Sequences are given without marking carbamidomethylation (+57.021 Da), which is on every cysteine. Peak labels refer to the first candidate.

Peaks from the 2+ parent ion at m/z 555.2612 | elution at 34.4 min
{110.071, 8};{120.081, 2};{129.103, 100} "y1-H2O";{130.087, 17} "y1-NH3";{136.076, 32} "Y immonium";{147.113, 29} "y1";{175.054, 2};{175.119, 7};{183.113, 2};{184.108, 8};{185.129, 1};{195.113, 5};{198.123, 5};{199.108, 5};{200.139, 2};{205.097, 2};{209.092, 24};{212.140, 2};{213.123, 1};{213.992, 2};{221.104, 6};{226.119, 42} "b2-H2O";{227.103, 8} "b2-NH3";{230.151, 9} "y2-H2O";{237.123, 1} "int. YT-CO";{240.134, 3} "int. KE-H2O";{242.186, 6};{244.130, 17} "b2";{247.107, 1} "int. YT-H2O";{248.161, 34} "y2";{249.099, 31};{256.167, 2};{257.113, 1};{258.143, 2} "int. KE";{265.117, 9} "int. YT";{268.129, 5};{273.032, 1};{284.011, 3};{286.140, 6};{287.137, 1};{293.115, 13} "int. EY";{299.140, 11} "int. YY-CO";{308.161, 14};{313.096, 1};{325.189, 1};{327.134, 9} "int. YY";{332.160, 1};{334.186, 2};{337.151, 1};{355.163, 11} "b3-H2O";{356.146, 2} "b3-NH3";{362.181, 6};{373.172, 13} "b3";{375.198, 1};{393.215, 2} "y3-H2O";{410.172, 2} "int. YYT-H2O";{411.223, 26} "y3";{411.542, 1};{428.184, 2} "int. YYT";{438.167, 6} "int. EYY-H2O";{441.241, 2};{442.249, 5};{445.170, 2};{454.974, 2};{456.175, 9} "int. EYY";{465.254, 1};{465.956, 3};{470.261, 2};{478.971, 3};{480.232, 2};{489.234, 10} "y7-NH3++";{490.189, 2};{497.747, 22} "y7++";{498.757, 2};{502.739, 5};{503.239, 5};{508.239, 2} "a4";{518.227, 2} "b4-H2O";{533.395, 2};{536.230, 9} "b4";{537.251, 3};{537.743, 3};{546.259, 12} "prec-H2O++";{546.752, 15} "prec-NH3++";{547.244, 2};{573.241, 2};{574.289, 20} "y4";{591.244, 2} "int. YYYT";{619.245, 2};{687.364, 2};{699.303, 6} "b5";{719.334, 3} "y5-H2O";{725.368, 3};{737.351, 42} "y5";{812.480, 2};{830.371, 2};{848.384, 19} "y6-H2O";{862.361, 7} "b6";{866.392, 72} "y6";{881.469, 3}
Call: DKEYYYTK
Probability: 99%
PTMs: none; Chemical formula: C52H72N10O17; Share of listed intensity explained: 74%; Observed mass: 1108.508 Da

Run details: The origin of the sample is Homo sapiens. Fragmentation was carried out by HCD.